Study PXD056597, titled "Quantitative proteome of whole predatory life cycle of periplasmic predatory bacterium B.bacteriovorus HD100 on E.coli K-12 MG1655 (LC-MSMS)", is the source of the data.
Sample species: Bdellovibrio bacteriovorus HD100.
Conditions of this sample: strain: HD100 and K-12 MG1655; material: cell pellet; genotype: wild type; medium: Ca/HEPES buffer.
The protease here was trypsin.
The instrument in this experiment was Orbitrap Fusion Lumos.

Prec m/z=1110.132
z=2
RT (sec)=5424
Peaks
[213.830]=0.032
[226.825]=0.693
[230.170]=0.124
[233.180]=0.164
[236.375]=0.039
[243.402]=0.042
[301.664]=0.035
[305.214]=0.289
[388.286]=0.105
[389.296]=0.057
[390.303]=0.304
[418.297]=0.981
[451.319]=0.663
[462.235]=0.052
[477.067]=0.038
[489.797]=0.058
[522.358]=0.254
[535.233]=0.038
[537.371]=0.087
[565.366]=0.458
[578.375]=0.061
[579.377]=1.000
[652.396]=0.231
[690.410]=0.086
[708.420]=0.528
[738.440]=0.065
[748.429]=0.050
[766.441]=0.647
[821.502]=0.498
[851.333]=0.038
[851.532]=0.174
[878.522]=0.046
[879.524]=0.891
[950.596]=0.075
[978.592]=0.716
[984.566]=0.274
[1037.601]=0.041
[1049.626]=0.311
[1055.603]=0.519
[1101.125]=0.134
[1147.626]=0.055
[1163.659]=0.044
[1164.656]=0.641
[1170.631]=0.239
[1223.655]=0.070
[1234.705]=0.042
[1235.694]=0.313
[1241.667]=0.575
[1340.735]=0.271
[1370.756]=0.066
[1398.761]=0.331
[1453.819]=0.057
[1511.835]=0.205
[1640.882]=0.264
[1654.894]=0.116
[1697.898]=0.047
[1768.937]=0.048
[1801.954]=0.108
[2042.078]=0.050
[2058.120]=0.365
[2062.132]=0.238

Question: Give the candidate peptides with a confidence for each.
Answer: [+304.2071]-LFSNLVADAYLEGAK[+304.2071]
Probability correct: 99%

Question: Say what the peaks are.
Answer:
305.21 → cleaved tag
390.30 → a(1)
418.30 → b(1)
451.32 → y(1)
462.24 → int FSNL
522.36 → y(2)
537.37 → a(2)
565.37 → b(2)
579.38 → y(3)
652.40 → b(3)
690.41 → y(4)-H2O
708.42 → y(4)
738.44 → a(4)
748.43 → b(4)-H2O
766.44 → b(4)
821.50 → y(5)
851.53 → a(5)
879.52 → b(5)
950.60 → a(6)
978.59 → b(6)
984.57 → y(6)
1037.60 → y(7)-H2O
1049.63 → b(7)
1055.60 → y(7)
1101.13 → p-H2O²⁺
1147.63 → b(8)-NH3
1164.66 → b(8)
1170.63 → y(8)
1223.66 → y(9)-H2O
1235.69 → b(9)
1241.67 → y(9)
1340.74 → y(10)
1370.76 → a(10)
1398.76 → b(10)
1453.82 → y(11)
1511.84 → b(11)
1640.88 → b(12)
1654.89 → y(13)
1697.90 → b(13)
1768.94 → b(14)
1801.95 → y(14)

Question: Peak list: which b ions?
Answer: b1, b2, b3, b4, b5, b6, b7, b8, b9, b10, b11, b12, b13 and b14.